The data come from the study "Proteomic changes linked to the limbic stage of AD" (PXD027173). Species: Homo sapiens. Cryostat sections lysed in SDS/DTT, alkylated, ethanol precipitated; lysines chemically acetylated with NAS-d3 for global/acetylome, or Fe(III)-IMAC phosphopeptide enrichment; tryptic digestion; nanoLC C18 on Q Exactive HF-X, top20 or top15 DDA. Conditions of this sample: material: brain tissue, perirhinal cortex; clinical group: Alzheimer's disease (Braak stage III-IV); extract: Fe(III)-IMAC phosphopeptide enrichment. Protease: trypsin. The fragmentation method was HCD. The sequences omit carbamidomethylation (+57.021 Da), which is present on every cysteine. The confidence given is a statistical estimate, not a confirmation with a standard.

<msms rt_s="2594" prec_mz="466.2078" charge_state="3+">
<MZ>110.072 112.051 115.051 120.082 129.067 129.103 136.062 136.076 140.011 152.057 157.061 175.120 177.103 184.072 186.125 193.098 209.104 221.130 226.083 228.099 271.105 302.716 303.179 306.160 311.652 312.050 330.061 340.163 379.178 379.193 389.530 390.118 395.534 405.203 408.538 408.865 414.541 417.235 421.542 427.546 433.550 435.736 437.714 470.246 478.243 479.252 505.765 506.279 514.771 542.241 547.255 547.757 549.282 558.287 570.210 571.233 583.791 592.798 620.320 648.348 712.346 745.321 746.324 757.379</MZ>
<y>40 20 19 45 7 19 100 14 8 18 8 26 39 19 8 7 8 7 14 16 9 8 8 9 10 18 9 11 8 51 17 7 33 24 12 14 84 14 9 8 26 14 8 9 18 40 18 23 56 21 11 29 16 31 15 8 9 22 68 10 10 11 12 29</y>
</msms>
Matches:
1. GGS(+79.97)SASLHNSLMR | more likely than not, 65%
2. GGSS(+79.97)ASLHNSLMR | less likely, 20%
3. GGSSAS(+79.97)LHNSLMR | less likely, 15%
The doubt is over which residue is modified.
Protein's organism: Homo sapiens
Precursor neutral mass: 1395.602 Da
Fragment ions, assuming the first: {"imm. H": 110.072, "b2": 115.051, "y1": 175.120, "b3-H3PO4": 184.072, "b4-H3PO4": 271.105, "y2": 306.160, "b8-H3PO4++": 340.163, "y6++": 379.193, "p-H3PO4+++": 433.550, "y7++": 435.736, "y8-H2O++": 470.246, "y8++": 479.252, "y9-H2O++": 505.765, "y4": 506.279, "y9++": 514.771, "y10-H2O++": 549.282, "y10++": 558.287, "y11-H3PO4++": 592.798, "y5": 620.320, "y6": 757.379}